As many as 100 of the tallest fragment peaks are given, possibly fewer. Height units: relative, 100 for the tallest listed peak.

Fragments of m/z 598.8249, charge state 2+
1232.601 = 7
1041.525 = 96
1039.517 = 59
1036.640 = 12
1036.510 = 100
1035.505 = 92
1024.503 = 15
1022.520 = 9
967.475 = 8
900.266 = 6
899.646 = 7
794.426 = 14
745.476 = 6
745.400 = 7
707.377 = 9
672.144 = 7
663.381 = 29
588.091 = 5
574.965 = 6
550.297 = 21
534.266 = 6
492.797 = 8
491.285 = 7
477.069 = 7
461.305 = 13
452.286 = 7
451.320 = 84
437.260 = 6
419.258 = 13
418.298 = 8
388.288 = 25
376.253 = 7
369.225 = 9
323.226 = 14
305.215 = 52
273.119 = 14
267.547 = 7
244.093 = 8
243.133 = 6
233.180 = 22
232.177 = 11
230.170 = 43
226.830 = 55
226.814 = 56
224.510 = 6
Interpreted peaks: y2-NH3+ at 273.119, tag ion at 305.215, b1+ at 419.258, y4+ at 534.266, b2+ at 550.297, b3+ at 663.381, b4+ at 794.426, b6+ at 1022.520
Candidate: (tmtpro)-NMLMLDR (strong)
Modified residues: a TMTpro tag on the N-terminus | Theoretical neutral mass: 1195.6378 Da | Backbone bonds with an ion: 5 of 6 | Protein's organism: Bdellovibrio bacteriovorus | Precursor neutral mass: 1195.635 Da | Stretches of unproven order: L5-D6

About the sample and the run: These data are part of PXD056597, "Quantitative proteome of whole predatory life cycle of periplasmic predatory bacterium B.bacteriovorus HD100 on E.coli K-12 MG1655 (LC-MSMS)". The biological material was derived from Bdellovibrio bacteriovorus HD100. Experimental condition: strain: HD100 and K-12 MG1655; material: cell pellet; genotype: wild type; medium: Ca/HEPES buffer. Proteins were proteolysed with trypsin. What were the spectra measured on? Orbitrap Fusion Lumos.